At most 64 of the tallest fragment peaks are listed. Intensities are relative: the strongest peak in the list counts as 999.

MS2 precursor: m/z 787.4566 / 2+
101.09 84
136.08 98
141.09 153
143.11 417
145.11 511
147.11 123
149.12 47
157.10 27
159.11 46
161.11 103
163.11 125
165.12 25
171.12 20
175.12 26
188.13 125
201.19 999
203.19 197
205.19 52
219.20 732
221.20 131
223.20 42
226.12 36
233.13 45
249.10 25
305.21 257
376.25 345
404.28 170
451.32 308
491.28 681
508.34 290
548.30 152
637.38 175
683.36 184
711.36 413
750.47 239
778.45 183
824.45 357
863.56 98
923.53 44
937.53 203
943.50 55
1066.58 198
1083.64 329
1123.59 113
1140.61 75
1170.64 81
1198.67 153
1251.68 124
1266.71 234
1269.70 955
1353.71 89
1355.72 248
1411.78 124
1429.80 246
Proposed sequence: [iTRAQ8plex]-ADGYILEGK[iTRAQ8plex] (prob. 99%)
PTMs: an iTRAQ 8-plex tag on the N-terminus and an iTRAQ 8-plex tag on K9; Monoisotopic mass: 1572.8973 Da; Precursor error: +0.9 ppm; Bond coverage: 8 of 8; Neutral mass: 1572.899 Da; Order not fixed by the main ion series: none
Fragment matches:
immonium Y	136.08
tag ion	305.21
b1	376.25
y1	451.32
b2	491.28
y2	508.34
b3	548.30
y3	637.38
b4	711.36
y4	750.47
prec-H2O^2+	778.45
b5	824.45
y5	863.56
b6	937.53
b7	1066.58
y7	1083.64
b8	1123.59
y8	1198.67

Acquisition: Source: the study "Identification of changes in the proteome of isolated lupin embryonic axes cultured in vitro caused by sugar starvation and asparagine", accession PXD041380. Species in the dataset: Lupinus albus and Lupinus mutabilis. The study asks how sugar starvation and asparagine feeding change the proteome of lupin embryonic axes, with a focus on lipid breakdown, peroxisomes and autophagy. Embryonic axes of white lupin and Andean lupin were isolated from imbibed seeds and cultured for 96 h in the dark on Heller medium with or without 60 mM sucrose, each with or without 35 mM asparagine. Proteins were compared by multiplexed iTRAQ labelling in three independent experiments. Recorded for this sample: material: embryonic axes; time: 96 h in vitro culture; medium: Heller medium. Digestion enzyme: trypsin. Measurements were performed with Q Exactive as the instrument.